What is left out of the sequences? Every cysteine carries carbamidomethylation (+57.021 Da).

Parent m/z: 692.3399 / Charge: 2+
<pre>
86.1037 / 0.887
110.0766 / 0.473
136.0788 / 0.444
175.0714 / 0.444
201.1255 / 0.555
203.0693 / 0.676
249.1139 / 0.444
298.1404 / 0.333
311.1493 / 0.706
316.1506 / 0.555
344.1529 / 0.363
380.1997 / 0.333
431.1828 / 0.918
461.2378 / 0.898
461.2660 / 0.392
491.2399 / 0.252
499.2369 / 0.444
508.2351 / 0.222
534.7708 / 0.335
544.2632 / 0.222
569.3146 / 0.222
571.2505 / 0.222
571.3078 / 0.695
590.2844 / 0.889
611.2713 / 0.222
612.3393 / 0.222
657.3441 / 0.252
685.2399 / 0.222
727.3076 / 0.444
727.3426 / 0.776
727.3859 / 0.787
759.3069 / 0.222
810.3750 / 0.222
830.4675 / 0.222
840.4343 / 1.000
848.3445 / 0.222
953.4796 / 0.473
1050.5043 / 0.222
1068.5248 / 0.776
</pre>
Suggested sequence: SDLDLLHEQASR
Conf.: very high
Modifications: none
Chemical formula: C57H94N18O22
Theoretical neutral mass: 1382.6790 Da
Precursor error: -9.9 ppm
Intensity explained: 48%
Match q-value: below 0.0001
Observed mass: 1382.665 Da
Order not shown by the fragments: S1-D2, Q9-R12
Peak annotations: y4 = 461.2378 | y5 +E = 590.2844 | y6 +H = 727.3426 | y7 +L = 840.4343 | y8 +L = 953.4796 | y9 +D = 1068.5248 | y9^2 = 534.7708 | b2 +SD = 203.0693 | b3 +L = 316.1506 | b4 +D = 431.1828 | b5 +L = 544.2632 | b6 +L = 657.3441 | y9-H2O = 1050.5043 | b3-H2O = 298.1404 | a2 = 175.0714

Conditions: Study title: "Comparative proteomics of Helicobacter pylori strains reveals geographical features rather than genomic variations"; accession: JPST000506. Experimental condition: organism: Helicobacter pylori. The peptides come from proteins digested with trypsin.